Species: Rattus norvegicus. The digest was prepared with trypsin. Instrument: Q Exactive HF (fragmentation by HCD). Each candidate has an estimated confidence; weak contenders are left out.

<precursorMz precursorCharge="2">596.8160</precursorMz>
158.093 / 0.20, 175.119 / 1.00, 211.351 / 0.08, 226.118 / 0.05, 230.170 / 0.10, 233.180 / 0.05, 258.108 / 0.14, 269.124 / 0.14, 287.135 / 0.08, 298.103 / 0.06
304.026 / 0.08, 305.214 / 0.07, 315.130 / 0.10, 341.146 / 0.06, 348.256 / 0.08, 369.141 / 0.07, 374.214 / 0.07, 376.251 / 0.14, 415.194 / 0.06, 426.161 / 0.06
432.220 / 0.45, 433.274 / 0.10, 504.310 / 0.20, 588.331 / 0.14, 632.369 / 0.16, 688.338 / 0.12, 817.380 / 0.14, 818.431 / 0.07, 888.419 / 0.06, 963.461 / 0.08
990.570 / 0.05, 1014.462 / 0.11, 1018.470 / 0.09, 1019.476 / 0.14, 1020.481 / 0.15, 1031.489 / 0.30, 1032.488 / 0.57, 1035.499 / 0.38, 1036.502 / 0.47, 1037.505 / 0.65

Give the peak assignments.
175.119 y1, 432.220 y4, 817.380 y8, 376.251 b1, 433.274 b2, 504.310 b3, 632.369 b4, 818.431 b6, 158.093 y1-NH3, 287.135 y2-NH3, 415.194 y4-NH3, 348.256 a1, 258.108 EGA internal, 315.130 QEG internal, 305.214 cleaved tag

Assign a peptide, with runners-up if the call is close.
- [TMTpro]-AGAQEGAER, 99%

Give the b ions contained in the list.
b1, b2, b3, b4 and b6.